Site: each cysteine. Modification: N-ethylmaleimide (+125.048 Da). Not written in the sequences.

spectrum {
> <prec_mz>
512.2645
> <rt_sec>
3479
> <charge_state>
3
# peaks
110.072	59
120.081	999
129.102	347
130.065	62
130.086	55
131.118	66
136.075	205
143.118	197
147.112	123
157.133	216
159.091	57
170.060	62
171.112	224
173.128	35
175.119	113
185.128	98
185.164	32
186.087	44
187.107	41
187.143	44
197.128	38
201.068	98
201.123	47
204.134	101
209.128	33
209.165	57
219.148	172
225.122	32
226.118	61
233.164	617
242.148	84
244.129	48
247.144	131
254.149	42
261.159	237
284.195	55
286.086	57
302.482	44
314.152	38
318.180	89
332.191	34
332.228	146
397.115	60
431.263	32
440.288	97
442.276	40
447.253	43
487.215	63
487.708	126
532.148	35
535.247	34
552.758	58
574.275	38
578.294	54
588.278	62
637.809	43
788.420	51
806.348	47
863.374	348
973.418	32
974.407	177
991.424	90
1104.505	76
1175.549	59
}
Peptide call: LFVALQGCMDKGK
Probability: 99%
Not ruled out: none close
Error: +2.2 ppm
Matched intensity: 77%
Bonds covered: 11 of 12
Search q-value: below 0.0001
Organism: Rattus norvegicus
Peaks accounted for: {"immonium F": 120.08, "y1-H2O": 129.10, "y1-NH3": 130.09, "int VA-CO": 143.12, "y1": 147.11, "int AL-CO": 157.13, "int VA": 171.11, "int AL": 185.13, "int QG": 186.09, "y2-NH3": 187.11, "y2": 204.13, "int FV-CO": 219.15, "a2": 233.16, "int LQ": 242.15, "int DK": 244.13, "int FV": 247.14, "b2": 261.16, "int VAL": 284.20, "int GC": 286.09, "int FVA": 318.18, "y3": 332.23, "b4": 431.26, "y4": 447.25, "y8-H2O++": 487.22, "y8-NH3++": 487.71, "int GCMD": 532.15, "y9++": 552.76, "y5": 578.29, "y10++": 588.28, "y11++": 637.81, "y6": 806.35, "y7": 863.37, "y8-H2O": 973.42, "y8-NH3": 974.41, "y8": 991.42, "y9": 1104.51, "y10": 1175.55}

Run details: Species: Rattus norvegicus. Digestion of the proteins employed trypsin. Measured on Q Exactive HF.